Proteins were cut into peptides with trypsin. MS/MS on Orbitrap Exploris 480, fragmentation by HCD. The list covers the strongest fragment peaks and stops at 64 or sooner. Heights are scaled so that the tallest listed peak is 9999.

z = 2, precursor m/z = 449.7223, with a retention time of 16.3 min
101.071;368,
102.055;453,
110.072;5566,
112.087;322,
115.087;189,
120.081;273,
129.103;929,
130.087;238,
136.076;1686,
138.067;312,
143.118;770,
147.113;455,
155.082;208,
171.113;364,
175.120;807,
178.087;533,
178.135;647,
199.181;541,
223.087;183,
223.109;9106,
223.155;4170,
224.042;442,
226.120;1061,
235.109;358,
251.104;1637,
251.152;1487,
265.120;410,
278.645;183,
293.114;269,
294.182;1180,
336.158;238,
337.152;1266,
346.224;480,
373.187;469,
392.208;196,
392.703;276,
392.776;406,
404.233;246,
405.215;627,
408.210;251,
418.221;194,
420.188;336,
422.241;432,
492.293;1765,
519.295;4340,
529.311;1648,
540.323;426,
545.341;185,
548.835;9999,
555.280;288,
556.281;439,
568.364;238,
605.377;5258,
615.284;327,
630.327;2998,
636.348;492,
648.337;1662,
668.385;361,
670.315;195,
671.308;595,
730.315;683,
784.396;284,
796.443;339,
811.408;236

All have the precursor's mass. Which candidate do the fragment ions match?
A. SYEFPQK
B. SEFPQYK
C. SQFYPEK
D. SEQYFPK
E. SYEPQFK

Option E: SYEPQFK. Looking at matched b and y ions, we get 5 for A, 2 for B, 2 for C, 2 for D and 7 for E.

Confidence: almost certain
Ions assigned: 101.071: Imm-Q, 102.055: Imm-E, 120.081: Imm-F, 129.103: y1-H2O, 130.087: y1-NH3, 136.076: Imm-Y, 147.113: y1, 223.109: a2, 251.104: b2, 294.182: y2, 373.187: PQF internal, 404.233: y3-H2O, 405.215: y3-NH3, 422.241: y3, 519.295: y4, 630.327: y5-H2O, 648.337: y5, 811.408: y6